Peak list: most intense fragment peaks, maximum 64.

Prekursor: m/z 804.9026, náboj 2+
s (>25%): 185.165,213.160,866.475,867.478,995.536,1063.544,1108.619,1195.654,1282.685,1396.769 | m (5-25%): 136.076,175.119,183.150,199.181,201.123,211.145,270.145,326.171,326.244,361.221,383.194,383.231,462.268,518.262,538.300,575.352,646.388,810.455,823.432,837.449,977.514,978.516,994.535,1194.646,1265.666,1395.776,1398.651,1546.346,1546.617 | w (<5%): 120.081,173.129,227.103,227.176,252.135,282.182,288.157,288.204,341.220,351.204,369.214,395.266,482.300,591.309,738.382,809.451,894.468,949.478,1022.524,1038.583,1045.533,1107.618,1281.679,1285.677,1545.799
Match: PIDGYPEVFSSELR
Match confidence: 99%
Modifications: none
Precursor error: +4.7 ppm
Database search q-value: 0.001
From protein: V-type ATP synthase beta chain (atpB, A0A0B7GQB5)
Neutral mass: 1607.791 Da
Stretches of unproven order: P1-I2, P6-E7, S10-E12
Peak annotations: 175.119 y(1) | 288.204 y(2) | 591.309 y(5) | 738.382 y(6) | 837.449 y(7) | 1063.544 y(9) | 1398.651 y(12) | 211.145 b(2) | 326.171 b(3) | 383.194 b(4) | 1045.533 y(9)-H2O | 183.150 a(2) | 120.081 immonium F | 136.076 immonium Y

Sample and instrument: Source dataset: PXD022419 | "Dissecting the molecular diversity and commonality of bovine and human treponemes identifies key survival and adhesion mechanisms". Conditions of this sample: organism: Treponema phagedenis; material: cell pellet. The peptides result from digestion with trypsin. Spectra from Q Exactive.